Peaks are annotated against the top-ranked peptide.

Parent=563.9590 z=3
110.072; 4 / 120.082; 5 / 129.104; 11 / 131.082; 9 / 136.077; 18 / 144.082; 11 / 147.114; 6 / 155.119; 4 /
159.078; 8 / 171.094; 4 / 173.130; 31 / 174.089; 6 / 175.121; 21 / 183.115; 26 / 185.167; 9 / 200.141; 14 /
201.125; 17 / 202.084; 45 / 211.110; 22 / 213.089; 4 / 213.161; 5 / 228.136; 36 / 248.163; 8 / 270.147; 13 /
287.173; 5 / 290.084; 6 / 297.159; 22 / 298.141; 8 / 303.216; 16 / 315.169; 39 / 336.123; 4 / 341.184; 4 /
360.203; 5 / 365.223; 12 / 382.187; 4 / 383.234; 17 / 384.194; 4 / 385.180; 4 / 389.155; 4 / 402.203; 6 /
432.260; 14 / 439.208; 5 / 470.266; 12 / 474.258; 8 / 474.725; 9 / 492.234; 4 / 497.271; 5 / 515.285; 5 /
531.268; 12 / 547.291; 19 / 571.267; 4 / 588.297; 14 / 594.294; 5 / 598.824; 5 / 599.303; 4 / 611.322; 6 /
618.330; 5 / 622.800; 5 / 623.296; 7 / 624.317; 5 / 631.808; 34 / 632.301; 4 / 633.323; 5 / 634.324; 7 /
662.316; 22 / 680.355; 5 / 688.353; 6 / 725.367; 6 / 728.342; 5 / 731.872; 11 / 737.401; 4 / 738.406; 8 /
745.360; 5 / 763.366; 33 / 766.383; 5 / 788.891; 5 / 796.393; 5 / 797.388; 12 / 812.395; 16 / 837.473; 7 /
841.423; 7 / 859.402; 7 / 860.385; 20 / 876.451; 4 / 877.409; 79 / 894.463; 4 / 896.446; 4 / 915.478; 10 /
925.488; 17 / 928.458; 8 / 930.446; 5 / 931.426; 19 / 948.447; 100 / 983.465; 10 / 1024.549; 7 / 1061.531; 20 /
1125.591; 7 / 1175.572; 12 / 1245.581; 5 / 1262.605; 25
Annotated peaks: y1 175.121 | y2 303.216 | y3 432.260 | y4 547.291 | y5 662.316 | y6 763.366 | y6++ 382.187 | y7 877.409 | y7++ 439.208 | y8 948.447 | y8++ 474.725 | y9 1061.531 | y9++ 531.268 | y10 1175.572 | y10++ 588.297 | y11 1262.605 | y11++ 631.808 | y12++ 688.353 | y13++ 731.872 | y14++ 788.891 | b2 228.136 | b3 315.169 | b5 515.285 | y6-H2O 745.360 | y7-H2O 859.402 | y7-NH3 860.385 | y8-H2O 930.446 | y8-NH3 931.426 | y11-NH3 1245.581 | y11-H2O++ 622.800 | y11-NH3++ 623.296 | b2-NH3 211.110 | b3-H2O 297.159 | b3-NH3 298.141 | b5-H2O 497.271 | b6-H2O 611.322 | a2 200.141 | a3 287.173 | int(SI-CO) 173.130 | int(NS-CO) 174.089 | int(SI-H2O) 183.115 | int(SI) 201.125 | int(NS) 202.084 | int(NSIS) 402.203
Candidate peptides:
- LNSISNLANTDDEKR | confident
Modifications: none; Formula: C68H116N22O28; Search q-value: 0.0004; Observed mass: 1688.855 Da; Stretches of unproven order: none

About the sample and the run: Protein cleavage by trypsin. MS2 spectra: HCD, acquired on Orbitrap Fusion Lumos.